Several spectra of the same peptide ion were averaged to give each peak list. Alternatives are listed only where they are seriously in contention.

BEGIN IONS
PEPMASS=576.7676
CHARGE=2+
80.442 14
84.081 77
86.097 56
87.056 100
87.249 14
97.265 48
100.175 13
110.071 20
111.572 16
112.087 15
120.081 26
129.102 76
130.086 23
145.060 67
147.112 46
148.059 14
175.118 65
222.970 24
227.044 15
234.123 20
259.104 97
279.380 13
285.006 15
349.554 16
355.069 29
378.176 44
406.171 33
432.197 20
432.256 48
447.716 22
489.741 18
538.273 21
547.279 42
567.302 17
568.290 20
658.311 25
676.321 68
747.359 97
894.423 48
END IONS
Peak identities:
* 147.11 = y1
* 432.26 = y3
* 547.28 = y4
* 676.32 = y5
* 747.36 = y6
* 894.42 = y7
* 447.72 = y7(2+)
* 145.06 = b2
* 259.10 = b3
* 406.17 = b4
* 129.10 = y1-18
* 130.09 = y1-17
* 658.31 = y5-18
* 378.18 = a4
* 84.08 = imm(K-17)
* 87.06 = imm(N)
* 112.09 = imm(R-17)
* 120.08 = imm(F)
Putative IDs:
#1 SGNFAEDREK (99%)
Modifications: none
Chemical formula: C47H73N15O19
Bonds covered: 7 of 9

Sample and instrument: Sample: Escherichia coli. Peptide fragmentation: HCD.